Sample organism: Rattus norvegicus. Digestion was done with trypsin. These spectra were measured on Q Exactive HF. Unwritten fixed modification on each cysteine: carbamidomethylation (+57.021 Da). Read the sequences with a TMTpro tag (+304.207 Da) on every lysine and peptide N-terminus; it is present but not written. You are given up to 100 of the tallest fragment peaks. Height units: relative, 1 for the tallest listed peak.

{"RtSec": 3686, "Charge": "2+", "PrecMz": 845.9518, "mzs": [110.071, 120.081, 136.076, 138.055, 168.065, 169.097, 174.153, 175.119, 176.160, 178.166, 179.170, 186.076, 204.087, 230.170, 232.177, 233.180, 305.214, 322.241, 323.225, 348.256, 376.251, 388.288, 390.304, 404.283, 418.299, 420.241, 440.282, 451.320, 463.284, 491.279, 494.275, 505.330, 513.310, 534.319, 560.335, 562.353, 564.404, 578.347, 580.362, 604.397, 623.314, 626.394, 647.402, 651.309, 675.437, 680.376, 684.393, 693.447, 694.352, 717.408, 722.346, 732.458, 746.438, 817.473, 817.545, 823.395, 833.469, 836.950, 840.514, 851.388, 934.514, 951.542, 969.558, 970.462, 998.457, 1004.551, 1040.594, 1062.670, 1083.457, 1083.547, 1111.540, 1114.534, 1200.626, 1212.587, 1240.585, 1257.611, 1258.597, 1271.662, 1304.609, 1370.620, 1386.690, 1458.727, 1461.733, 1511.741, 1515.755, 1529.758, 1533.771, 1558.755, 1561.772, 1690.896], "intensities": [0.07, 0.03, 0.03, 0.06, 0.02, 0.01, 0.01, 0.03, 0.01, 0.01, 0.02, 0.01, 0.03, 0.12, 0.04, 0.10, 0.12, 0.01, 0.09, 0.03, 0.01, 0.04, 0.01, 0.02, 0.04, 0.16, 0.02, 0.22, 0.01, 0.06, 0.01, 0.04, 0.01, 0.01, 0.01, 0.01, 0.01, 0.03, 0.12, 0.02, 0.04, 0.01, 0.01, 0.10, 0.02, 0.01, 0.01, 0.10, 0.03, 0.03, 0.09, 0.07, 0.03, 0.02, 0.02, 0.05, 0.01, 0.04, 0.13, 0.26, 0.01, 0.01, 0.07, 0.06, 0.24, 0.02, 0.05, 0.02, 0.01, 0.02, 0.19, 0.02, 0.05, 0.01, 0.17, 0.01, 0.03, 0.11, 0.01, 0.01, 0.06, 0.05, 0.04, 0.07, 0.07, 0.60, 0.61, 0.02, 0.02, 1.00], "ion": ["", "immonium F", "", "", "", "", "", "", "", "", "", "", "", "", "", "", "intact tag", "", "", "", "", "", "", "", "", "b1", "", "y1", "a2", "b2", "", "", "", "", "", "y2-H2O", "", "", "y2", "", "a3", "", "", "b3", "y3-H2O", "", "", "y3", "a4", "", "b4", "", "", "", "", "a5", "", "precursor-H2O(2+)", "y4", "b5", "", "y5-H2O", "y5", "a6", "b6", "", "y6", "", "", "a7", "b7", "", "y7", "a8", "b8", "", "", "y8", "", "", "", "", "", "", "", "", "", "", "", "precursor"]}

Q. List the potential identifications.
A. {"DACAEFLEK": "99%"}

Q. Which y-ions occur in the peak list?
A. y1, y2, y3, y4, y5, y6, y7 and y8.

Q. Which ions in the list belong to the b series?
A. b1, b2, b3, b4, b5, b6, b7 and b8.

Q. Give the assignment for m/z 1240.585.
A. The ion b8 gives the peak at m/z 1240.585; it corresponds to the first 8 residues (DACAEFLE), charge 1+.